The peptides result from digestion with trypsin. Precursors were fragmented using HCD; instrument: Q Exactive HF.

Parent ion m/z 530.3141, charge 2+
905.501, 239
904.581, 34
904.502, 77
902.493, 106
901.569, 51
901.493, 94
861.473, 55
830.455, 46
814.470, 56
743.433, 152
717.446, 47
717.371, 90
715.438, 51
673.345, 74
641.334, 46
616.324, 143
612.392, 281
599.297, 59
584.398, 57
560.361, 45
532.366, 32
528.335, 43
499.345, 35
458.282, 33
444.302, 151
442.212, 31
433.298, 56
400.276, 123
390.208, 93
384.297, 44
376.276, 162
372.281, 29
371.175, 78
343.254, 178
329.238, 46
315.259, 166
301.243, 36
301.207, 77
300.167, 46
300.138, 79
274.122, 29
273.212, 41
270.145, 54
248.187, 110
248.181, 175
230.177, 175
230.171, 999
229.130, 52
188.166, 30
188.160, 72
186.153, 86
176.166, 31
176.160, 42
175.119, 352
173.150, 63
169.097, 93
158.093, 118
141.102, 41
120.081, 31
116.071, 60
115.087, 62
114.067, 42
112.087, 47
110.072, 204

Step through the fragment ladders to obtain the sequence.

At charge 2+, a precursor m/z of 530.3141 gives a neutral mass of 1058.614 Da.

For the y series, read from the C-terminus and start from water plus a proton (19.018):
y1 175.119: +156.101 = R
y? 616.324: +441.205 = a stretch of undetermined residues
y? 717.371: +101.047 = T
Step from the final y ion to the whole peptide (MH+): 342.25 = L/I with the terminal +229.16

The b ladder begins at 1.007 (a proton) and is read from the N-terminus:
b1 343.254: +342.247 = L/I with the terminal +229.16
b2 444.302: +101.048 = T
b4 612.392: +168.090 = a gap that fits A + P (order open)
b5 743.433: +131.041 = M
b6 814.470: +71.037 = A
What remains between the final b ion and the whole peptide (MH+, less water)? 227.14 = a gap that fits A + R, or L/I + N, or Q + V (order open)

From b 814.470, y 175.119 and the neutral mass: 71.04 = A

Together the steps give [TMT6plex]-LT(168.090 Da)MAAR, with each open stretch written as its mass. Read L as L or I.

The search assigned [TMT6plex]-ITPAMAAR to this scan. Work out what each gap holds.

168.090: PA, 168.090 by calculation
Peptide mass: 1058.611 Da (calculated).

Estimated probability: 0.99
Assigned peaks:
112.09 imm R-NH3
158.09 y1-NH3+
175.12 y1+
229.13 y2-NH3+
230.17 tag ion
270.15 internal TPA
274.12 internal AMA
300.14 internal PAM
300.17 y3-NH3+
315.26 a1+
343.25 b1+
371.18 internal PAMA
442.21 internal PAMAA
444.30 b2+
584.40 a4+
599.30 y6-NH3+
612.39 b4+
616.32 y6+
715.44 a5+
717.37 y7+
743.43 b5+
814.47 b6+